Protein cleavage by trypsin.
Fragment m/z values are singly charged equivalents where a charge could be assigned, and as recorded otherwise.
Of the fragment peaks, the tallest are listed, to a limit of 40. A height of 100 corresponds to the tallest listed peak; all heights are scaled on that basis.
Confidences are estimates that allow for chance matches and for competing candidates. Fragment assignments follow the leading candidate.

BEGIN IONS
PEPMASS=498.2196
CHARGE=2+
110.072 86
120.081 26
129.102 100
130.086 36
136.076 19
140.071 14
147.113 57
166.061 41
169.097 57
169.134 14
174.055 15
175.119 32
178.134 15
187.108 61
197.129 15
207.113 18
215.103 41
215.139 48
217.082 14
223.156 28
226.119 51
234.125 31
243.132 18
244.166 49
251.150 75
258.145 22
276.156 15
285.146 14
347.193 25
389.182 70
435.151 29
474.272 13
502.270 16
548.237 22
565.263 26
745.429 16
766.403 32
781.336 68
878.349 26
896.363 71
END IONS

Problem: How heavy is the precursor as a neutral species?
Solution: 994.425 Da, found by subtracting 1.00728 from the m/z and multiplying the difference by 2.

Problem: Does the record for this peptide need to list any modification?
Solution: Yes, report dioxidation on W5.

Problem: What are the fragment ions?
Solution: 129.102 = y1-18, 130.086 = y1-17, 147.113 = y1, 187.108 = a2, 215.103 = b2, 258.145 = y2-18, 276.156 = y2, 347.193 = y3, 435.151 = internal SEW[+31.9898], 548.237 = y4-17, 565.263 = y4, 781.336 = y6, 878.349 = y7-18, 896.363 = y7

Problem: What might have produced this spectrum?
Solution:
#1 VDSEW[+31.9898]AEK: probable, 90%

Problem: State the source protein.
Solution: SFRICE_002773 (SFRICE_002773, A0A2H1W8P6, Spodoptera frugiperda), residues 412 to 419 (other genes whose proteins hold it: 1).